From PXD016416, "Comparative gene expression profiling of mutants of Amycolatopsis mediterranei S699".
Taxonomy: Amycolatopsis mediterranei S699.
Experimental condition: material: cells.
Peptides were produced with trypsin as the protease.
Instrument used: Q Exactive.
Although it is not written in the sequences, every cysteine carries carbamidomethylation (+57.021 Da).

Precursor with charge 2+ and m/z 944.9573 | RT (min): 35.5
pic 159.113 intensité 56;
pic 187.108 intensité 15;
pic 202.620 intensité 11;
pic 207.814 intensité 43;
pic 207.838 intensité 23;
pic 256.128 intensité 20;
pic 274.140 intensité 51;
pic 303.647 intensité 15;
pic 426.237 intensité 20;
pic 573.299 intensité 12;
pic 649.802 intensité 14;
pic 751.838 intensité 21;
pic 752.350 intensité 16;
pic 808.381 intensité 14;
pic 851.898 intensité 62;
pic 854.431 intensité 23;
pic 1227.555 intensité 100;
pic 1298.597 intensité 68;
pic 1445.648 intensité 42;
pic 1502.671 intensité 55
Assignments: y7 (854.431), y11 (1227.555), y12 +A (1298.597), y12²⁺ (649.802), y13 +F (1445.648), y14 +G (1502.671), y14²⁺ (751.838), y15²⁺ +L (808.381), y16²⁺ +S (851.898), b2 +SV (187.108), b3 +S (274.140), b3-H2O (256.128), b5-H2O (426.237), b6-H2O (573.299), a2 (159.113)
What it could be:
#1 SVSLGFAGSNDTGTRYEK (prob. 90%)
Modified residues: none
Chemical formula: C80H125N23O30
Calculated mass: 1887.8963 Da
Error: +2.0 ppm
Explained intensity: 84%
Bonds covered: 7 of 17
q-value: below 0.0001
Protein match: ATP-dependent Clp protease ATP-binding subunit ClpC (RAM_44790, A0A9R0P745)
Protein's organism: Amycolatopsis mediterranei
Precursor neutral mass: 1887.900 Da
Order not fixed by the main ion series: S1-V2, G8-D11, T12-K18